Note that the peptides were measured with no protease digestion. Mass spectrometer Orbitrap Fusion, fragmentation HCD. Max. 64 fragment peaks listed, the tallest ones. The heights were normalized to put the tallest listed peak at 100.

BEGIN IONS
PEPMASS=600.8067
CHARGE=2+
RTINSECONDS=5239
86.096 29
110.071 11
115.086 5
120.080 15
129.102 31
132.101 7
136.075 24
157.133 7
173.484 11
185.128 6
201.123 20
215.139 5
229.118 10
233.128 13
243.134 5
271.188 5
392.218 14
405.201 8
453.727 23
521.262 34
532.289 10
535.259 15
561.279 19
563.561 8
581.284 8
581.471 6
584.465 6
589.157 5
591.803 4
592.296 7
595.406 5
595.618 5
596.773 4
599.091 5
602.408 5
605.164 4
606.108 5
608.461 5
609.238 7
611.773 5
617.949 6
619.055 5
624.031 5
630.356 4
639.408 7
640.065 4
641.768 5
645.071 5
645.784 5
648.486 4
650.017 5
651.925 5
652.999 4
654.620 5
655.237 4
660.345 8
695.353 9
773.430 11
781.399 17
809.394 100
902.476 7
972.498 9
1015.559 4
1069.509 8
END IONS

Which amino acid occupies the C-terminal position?
Leucine or isoleucine [L/I].

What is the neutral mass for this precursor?
Evaluating 2 × (m/z − 1.00728) gives 1199.599 Da.

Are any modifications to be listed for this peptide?
No.

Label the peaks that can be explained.
b6	809.394
imm. L/I	86.096
imm. Y	136.075
b7^2+	453.727
a2	201.123
a6	781.399
b8^2+	535.259
imm. F	120.080
y3	392.218
b4	532.289
b2	229.118
y7	972.498
b5	695.353
b8	1069.509
int(FRYN)	581.284
b6^2+	405.201
parent-NH3^2+	592.296
y1	132.101
parent-H2O^2+	591.803

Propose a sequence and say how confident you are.
DLFRYNPYL (high)

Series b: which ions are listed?
b2, b4, b5, b6, b7 and b8.

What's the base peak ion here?
The ion b6 gives the peak at m/z 809.394; it corresponds to the first 6 residues (DLFRYN), charge 1+.